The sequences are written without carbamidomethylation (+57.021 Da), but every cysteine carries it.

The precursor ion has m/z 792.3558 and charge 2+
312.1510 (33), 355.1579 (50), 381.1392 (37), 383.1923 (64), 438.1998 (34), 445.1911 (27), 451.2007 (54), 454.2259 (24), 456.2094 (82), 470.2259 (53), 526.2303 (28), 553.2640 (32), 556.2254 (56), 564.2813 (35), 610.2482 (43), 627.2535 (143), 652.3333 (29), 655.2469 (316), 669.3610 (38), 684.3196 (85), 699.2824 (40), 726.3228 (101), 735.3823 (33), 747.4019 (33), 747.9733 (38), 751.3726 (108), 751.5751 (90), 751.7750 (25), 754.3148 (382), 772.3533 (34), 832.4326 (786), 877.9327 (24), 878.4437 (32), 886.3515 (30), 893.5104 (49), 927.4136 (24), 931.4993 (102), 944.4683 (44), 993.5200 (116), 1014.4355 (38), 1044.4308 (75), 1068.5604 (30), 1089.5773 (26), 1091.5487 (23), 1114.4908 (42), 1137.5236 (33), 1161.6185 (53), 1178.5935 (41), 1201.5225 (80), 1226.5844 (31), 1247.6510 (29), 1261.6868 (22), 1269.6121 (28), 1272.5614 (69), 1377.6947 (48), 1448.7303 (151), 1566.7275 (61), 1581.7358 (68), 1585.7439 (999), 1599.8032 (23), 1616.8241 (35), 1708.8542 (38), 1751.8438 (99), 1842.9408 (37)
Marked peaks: b4 (383.1923), b5 (470.2259), b6-H2O (553.2640), y5 (699.2824), y13-NH3^2+ (726.3228), b8 (772.3533), y9 (1114.4908), y10-CH4SO (1137.5236), y10 (1201.5225), y11 (1272.5614)
Top candidate: DPVASTSNLDM[+15.9949]DFR (good, 90%)
Precursor error: +2.3 ppm
Source protein: Phospholipid transfer protein (PLTP, P55058)

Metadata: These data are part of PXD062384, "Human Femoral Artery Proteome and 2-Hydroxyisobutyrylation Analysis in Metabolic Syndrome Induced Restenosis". The material is from Homo sapiens. Tissue ground in liquid nitrogen, lysed in Triton X-100 buffer with protease inhibitors, acetone precipitated, trypsin digested, reduced and alkylated, desalted on Strata X SPE; Khib peptide enrichment for the modification analysis; timsTOF Pro LC-MS/MS. Proteolytic enzyme: trypsin. Instrument for these spectra: timsTOF Pro. Fragment m/z values are singly charged equivalents where a charge could be assigned, and as recorded otherwise.